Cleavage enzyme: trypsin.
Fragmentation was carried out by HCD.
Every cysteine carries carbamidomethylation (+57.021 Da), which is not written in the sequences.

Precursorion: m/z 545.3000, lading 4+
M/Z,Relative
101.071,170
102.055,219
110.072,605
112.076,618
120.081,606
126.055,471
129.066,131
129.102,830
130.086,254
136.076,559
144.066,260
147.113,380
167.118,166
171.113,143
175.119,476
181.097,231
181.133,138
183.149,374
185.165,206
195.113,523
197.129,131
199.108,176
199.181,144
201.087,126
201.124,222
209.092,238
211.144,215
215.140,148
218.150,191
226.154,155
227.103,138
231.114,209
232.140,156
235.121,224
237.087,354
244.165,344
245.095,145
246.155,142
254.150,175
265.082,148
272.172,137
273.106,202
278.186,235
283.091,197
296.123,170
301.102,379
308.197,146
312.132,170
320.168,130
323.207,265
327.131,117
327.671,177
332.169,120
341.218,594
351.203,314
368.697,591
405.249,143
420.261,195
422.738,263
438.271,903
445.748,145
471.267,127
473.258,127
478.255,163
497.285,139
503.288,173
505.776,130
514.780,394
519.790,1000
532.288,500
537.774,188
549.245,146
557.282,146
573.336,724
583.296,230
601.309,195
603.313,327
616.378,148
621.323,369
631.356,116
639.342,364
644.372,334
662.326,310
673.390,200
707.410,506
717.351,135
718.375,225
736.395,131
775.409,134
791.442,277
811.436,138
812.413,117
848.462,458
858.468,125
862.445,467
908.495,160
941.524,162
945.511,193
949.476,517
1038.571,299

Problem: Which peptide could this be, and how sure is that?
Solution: [Acetyl]-EEIKPPPPPLPPHPATPPPK
Confidence: 90%

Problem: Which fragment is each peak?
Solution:
| m/z | ion |
|---|---|
| 102.06 | immonium E |
| 110.07 | immonium H |
| 129.10 | y(1)-H2O |
| 130.09 | y(1)-NH3 |
| 144.07 | a(1) |
| 147.11 | y(1) |
| 171.11 | y(3)^2 |
| 226.15 | y(2)-H2O |
| 244.17 | y(2) |
| 273.11 | a(2) |
| 283.09 | b(2)-H2O |
| 301.10 | b(2) |
| 308.20 | int(PPL) |
| 320.17 | b(5)^2 |
| 323.21 | y(3)-H2O |
| 332.17 | int(PPH) |
| 341.22 | y(3) |
| 368.70 | b(6)^2 |
| 405.25 | int(PPPL) |
| 420.26 | y(4)-H2O |
| 422.74 | y(8)^2 |
| 438.27 | y(4) |
| 471.27 | y(9)^2 |
| 519.79 | y(10)^2 |
| 601.31 | int(PPHPAT) |
| 621.32 | b(5)-H2O |
| 639.34 | b(5) |
| 673.39 | y(13)^2 |
| 707.41 | y(7) |
| 718.38 | b(6)-H2O |
| 736.40 | b(6) |
| 811.44 | b(15)-H2O^2 |
| 941.52 | y(9) |
| 1038.57 | y(10) |

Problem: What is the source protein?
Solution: Glyceraldehyde-3-phosphate dehydrogenase, testis-specific (GAPDHS, O14556), residues 49 to 68.